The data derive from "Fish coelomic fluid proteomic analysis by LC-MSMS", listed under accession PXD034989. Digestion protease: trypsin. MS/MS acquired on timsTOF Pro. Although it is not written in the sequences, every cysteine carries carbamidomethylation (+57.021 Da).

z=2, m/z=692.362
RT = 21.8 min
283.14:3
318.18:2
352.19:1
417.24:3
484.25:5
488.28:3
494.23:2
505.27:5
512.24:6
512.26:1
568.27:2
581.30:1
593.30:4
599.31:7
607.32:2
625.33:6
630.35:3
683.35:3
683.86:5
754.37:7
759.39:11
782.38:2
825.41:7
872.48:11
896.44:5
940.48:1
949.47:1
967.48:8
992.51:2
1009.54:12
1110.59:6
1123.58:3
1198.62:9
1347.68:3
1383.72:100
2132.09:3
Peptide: SVSTHLEAAAVGNK, 0.99
Modifications: none; Calculated monoisotopic mass: 1382.7154 Da
Ion assignments: 1383.72: prec, 1009.54: y10, 872.48: y9, 759.39: y8, 967.48: b10, 599.31: y12++, 825.41: b8, 754.37: b7, 625.33: b6, 512.24: b5, 1110.59: y11, 505.27: y10++, 484.25: b10++, 896.44: b9, 683.86: prec-H2O++ isotope, 488.28: y5, 630.35: y7, 683.35: prec-H2O++, 1123.58: b12, 417.24: y4, 494.23: b5-H2O, 992.51: y10-NH3, 607.32: b6-H2O, 318.18: y3, 949.47: b10-H2O